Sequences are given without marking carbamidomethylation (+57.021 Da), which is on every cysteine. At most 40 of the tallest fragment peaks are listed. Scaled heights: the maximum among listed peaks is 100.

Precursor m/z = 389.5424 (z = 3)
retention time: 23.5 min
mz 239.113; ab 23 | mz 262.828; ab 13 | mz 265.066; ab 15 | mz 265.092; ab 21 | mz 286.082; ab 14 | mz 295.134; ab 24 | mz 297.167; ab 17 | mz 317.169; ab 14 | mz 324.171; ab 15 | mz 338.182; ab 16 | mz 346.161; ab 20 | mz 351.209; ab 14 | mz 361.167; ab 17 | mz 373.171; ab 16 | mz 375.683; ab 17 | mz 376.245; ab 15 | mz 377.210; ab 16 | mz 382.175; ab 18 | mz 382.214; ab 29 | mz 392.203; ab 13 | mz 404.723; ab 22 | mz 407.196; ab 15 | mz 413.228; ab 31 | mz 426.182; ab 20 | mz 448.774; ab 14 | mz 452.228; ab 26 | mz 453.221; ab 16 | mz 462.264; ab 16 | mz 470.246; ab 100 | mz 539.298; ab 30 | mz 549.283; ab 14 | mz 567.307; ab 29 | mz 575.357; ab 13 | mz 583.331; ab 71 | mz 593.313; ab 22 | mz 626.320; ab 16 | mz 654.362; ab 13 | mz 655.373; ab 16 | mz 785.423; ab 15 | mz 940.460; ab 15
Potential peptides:
1) LPGNMAIGHTR (99%)
Chemical formula: C49H83N17O14S; Precursor error: +2.4 ppm; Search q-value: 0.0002; Source protein: Amidophosphoribosyltransferase (purF, A0A0H3C8U0); Location: 90-100; Residues whose order the peaks leave open: L1-N4, H9-R11
Annotation:
- 382.214: b4
- 413.228: y3
- 452.228: y4-H2O
- 453.221: y4-NH3
- 470.246: y4
- 583.331: y5
- 654.362: y6
- 785.423: y7

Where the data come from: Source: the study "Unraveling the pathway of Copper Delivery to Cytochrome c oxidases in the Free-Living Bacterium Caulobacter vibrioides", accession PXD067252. Taxon: Caulobacter vibrioides NA1000. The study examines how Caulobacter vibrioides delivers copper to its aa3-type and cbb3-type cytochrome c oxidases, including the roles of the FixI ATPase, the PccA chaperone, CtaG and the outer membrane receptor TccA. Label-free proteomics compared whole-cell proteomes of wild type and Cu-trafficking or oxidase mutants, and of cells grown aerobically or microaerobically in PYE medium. Conditions of this sample: strain: NA1000; material: whole cells. The proteins were cleaved with trypsin. Instrument for these spectra: timsTOF Pro.